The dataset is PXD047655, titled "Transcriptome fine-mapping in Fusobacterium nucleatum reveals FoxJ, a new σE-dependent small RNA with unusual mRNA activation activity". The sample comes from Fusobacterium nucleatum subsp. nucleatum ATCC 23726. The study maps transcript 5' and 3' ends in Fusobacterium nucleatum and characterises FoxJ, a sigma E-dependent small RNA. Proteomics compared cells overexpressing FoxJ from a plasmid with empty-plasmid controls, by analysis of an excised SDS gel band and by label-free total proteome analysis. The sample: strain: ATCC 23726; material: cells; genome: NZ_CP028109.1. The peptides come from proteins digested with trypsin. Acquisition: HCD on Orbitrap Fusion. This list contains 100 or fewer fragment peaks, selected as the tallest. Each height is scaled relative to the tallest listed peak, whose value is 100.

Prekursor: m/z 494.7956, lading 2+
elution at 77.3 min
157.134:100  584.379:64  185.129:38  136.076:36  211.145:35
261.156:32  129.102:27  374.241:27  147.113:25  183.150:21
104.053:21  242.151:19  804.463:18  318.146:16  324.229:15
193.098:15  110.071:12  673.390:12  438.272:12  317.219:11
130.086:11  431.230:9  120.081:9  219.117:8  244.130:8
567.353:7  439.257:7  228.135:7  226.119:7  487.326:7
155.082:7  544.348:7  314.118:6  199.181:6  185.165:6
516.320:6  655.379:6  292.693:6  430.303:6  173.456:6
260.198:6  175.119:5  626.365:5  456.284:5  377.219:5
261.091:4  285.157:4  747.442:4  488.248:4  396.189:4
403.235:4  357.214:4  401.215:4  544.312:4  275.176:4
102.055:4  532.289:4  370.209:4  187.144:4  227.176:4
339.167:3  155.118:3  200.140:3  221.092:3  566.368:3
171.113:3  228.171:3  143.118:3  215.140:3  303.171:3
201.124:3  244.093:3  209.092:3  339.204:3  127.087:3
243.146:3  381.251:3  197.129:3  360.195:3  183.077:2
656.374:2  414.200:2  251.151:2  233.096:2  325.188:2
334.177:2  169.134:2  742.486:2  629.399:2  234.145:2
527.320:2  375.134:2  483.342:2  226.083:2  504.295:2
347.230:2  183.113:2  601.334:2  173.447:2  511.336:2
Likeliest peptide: ALGYPLLNK, high, 99%
Calculated monoisotopic mass: 987.5753 Da; Intensity explained: 67%; Bond coverage: 7 of 8; Protein match: Glycine--tRNA ligase alpha subunit (glyQ, Q8RH45); Position in protein: 281-289; Organism: Fusobacterium nucleatum; Precursor neutral mass: 987.577 Da; Stretches of unproven order: A1-L2
Ions assigned: 157.134 a2 | 584.379 y5 | 185.129 b2 | 136.076 imm Y | 211.145 internal PL | 261.156 y2 | 129.102 y1-H2O | 374.241 y3 | 147.113 y1 | 183.150 internal PL-CO | 242.151 b3 | 804.463 y7 | 318.146 internal GYP | 324.229 internal PLL | 193.098 internal GY-CO | 438.272 internal PLLN | 130.086 y1-NH3 | 431.230 internal LGYP | 244.130 y2-NH3 | 567.353 y5-NH3 | 228.135 internal LN | 487.326 y4 | 199.181 internal LL-CO | 292.693 y5^2 | 747.442 y6 | 357.214 y3-NH3 | 227.176 internal LL | 200.140 internal LN-CO | 221.092 internal GY | 171.113 internal LG | 143.118 internal LG-CO | 243.146 y2-H2O | 334.177 internal LGY